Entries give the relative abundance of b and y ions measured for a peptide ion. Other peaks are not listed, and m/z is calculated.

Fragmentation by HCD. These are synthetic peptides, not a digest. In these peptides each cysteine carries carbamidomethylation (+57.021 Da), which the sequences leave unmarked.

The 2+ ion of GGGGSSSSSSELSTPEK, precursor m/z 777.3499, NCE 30
115.050/2 b2,147.113/10 y1,172.072/4 b3,229.093/12 b4,276.155/4 y2,316.125/21 b5,
373.208/100 y3,403.157/6 b6,474.256/34 y4,490.189/4 b7,561.288/42 y5,674.372/20 y6,
720.328/11 y15^2,803.415/15 y7,890.447/27 y8,977.479/43 y9,1064.511/61 y10,1151.543/78 y11,
1181.492/4 b14,1238.575/64 y12,1325.607/15 y13

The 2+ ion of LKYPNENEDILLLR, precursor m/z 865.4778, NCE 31
175.119/15 y1,242.186/44 b2,288.203/6 y2,401.287/8 y3,405.250/54 b3,514.371/9 y4,
627.455/18 y5,663.357/47 y11^2,742.482/9 y6,744.888/51 y12^2,745.388/30 b6,808.936/9 y13^2,
871.525/8 y7,985.568/16 y8,1114.610/10 y9,1228.653/15 y10,1325.706/100 y11,1488.769/19 y12

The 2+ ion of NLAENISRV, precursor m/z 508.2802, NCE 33
228.134/32 b2,274.187/2 y2,299.171/12 b3,361.219/12 y3,428.214/2 b4,474.303/8 y4,
588.346/26 y5,717.389/43 y6,788.426/100 y7,901.510/2 y8